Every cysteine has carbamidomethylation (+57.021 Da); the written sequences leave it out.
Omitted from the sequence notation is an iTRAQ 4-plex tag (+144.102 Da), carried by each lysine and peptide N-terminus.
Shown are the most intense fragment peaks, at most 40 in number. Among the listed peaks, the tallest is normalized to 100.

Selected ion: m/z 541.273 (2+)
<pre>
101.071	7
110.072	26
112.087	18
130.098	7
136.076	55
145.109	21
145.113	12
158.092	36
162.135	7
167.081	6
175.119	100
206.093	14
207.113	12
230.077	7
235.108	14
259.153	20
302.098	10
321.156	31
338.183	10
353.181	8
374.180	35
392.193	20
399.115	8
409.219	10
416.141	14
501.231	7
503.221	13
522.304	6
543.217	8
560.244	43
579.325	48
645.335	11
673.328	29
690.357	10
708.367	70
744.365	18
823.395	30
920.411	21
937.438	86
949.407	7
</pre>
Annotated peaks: 175.119 y1, 338.183 y2, 409.219 y3, 522.304 y4, 579.325 y5, 708.367 y6, 823.395 y7, 259.153 b1, 374.180 b2, 503.221 b3, 560.244 b4, 673.328 b5, 744.365 b6, 158.092 y1-NH3, 321.156 y2-NH3, 392.193 y3-NH3, 690.357 y6-H2O, 543.217 b4-NH3, 645.335 a5, 207.113 internal AY-CO, 235.108 internal AY, 302.098 internal DEG, 112.087 imm R-NH3, 136.076 imm Y, 145.109 tag ion
Candidates, best first:
- NDEGIAYR (confidence 99%)
Theoretical neutral mass: 1080.5322 Da
Backbone bonds with an ion: 7 of 7
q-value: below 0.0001
From protein: Peroxiredoxin-2 (Prdx2, Q61171)
Protein's organism: Mus musculus
Precursor neutral mass: 1080.531 Da
Order not shown by the fragments: none

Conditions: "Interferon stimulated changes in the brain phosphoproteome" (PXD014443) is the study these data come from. Organism: Mus musculus. Sample details: material: primary astrocytes; extract: singly phosphorylated peptides; fraction: 2. Cleaved with trypsin. The instrument in this experiment was Q Exactive.